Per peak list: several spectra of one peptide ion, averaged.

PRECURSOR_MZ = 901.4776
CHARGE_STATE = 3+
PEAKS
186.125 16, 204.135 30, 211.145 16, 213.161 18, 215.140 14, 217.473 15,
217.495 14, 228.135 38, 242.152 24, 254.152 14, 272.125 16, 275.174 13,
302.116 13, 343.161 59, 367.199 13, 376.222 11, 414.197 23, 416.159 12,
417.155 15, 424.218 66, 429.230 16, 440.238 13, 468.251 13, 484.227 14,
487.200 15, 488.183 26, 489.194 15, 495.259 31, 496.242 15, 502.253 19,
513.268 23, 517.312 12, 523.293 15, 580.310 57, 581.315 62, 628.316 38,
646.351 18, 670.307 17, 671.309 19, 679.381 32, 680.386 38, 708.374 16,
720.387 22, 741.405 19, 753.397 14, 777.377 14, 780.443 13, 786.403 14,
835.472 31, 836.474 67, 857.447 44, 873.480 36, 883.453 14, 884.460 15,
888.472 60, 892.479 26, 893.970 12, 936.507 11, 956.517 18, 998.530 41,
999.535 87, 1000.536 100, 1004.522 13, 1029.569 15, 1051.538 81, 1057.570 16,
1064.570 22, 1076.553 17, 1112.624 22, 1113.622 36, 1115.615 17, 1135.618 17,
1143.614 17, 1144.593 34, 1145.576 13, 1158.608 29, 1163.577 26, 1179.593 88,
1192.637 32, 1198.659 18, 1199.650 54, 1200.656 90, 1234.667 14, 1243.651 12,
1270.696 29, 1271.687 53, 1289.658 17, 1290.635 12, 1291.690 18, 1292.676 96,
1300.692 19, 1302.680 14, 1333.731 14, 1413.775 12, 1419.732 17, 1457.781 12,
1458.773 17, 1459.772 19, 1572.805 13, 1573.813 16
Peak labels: {"211.145": "b2-NH3", "275.174": "y2", "376.222": "y3", "429.230": "y8 2+", "720.387": "y7", "786.403": "y15-NH3 2+", "857.447": "y8", "888.472": "b8", "936.507": "y18 2+", "956.517": "y9", "1057.570": "y10", "1158.608": "y11", "1243.651": "b11", "1289.658": "y12", "1300.692": "b12", "1413.775": "b13", "1459.772": "y14"}
Hits:
1) KVINDNFGIIEGLMTTVHATTATQK (firm)
PTMs: none | Chemical formula: C118H196N32O38S | Source protein: Glyceraldehyde-3-phosphate dehydrogenase A (gapA, P0A9B2) | Location: 160-184 | Order not shown by the fragments: K1-F7, I9-E11, A19-A22, Q24-K25

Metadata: The sample derives from Escherichia coli. Fragmentation type: HCD.